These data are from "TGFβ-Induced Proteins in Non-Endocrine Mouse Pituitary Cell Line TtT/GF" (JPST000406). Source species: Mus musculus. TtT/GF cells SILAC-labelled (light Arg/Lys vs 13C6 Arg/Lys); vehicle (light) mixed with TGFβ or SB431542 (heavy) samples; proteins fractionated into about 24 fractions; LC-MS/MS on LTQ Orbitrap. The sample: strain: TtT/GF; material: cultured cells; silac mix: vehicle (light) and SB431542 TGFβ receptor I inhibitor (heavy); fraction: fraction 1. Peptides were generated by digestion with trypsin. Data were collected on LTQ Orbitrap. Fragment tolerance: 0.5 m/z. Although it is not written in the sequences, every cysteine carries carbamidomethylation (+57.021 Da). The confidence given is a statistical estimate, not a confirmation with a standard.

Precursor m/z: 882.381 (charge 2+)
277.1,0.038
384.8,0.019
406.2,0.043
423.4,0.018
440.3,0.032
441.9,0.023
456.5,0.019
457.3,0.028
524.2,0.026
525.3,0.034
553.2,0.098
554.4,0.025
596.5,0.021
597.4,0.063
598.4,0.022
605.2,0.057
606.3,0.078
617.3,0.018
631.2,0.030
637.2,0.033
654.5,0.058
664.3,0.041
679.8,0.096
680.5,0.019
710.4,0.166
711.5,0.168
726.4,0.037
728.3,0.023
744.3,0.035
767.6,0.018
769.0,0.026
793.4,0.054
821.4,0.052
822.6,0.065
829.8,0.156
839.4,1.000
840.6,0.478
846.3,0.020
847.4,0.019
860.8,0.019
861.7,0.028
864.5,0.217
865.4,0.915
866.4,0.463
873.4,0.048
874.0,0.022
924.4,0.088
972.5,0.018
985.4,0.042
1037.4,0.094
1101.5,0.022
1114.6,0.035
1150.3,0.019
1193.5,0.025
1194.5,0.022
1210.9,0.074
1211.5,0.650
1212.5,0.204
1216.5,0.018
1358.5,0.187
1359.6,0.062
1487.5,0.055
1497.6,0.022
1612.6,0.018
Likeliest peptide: IYEFPETDDEEENK(+6) (99%)
Formula: C70[13C]6H108N16O32; Monoisotopic mass: 1762.7517 Da; Explained intensity: 27%; Cleavages seen: 6 of 13; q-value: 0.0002; Neutral mass: 1762.747 Da; Order not fixed by the main ion series: I1-Y2, T7-E12, N13-K14
Explained peaks:
277.1 → b2
406.2 → b3
553.2 → b4
554.4 → b4 13C
606.3 → y10 2+
637.2 → y5-NH3
679.8 → y11 2+
744.3 → y12 2+
873.4 → precursor-H2O 2+
985.4 → y8
1114.6 → y9
1193.5 → y10-H2O
1211.5 → y10
1212.5 → y10 13C
1358.5 → y11
1359.6 → y11 13C
1487.5 → y12
1497.6 → b12